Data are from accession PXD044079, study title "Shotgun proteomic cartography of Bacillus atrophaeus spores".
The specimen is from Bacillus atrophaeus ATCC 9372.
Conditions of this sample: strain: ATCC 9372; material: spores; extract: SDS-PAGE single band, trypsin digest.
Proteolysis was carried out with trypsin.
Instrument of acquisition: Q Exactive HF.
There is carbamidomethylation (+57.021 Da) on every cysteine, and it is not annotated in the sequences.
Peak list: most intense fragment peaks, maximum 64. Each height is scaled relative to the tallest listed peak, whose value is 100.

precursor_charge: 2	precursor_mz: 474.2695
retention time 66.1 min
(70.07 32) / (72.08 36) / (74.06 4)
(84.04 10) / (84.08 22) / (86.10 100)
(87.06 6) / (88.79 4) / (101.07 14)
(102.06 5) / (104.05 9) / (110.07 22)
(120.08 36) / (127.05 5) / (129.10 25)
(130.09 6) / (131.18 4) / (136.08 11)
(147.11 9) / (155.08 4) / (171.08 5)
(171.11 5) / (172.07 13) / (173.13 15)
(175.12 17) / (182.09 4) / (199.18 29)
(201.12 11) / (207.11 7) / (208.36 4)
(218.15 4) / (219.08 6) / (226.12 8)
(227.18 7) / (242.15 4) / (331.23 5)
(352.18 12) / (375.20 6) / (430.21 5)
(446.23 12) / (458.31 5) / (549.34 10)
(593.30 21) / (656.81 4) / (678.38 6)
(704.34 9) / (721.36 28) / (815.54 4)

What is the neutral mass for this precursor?
It comes to 946.524 Da, via (m/z − 1.00728) × 2.

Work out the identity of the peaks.
y1 at 175.12 | y3 at 375.20 | y4 at 446.23 | y5 at 593.30 | y6 at 721.36 | b2 at 227.18 | y6-NH3 at 704.34 | y6-H2O++ at 352.18 | a2 at 199.18 | int LQ at 242.15 | imm E-H2O at 84.04 | imm L/I at 86.10 | imm Q at 101.07 | imm E at 102.06 | imm F at 120.08

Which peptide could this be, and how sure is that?
* LLQFAAER - near certain, 99%

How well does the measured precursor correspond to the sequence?
The m/z should be 474.2691 in theory, so the error is +0.9 ppm.

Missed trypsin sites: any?
Missed sites: 0.

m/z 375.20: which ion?
The ion y3 accounts for m/z 375.20: the last 3 residues (AER), charge 1+.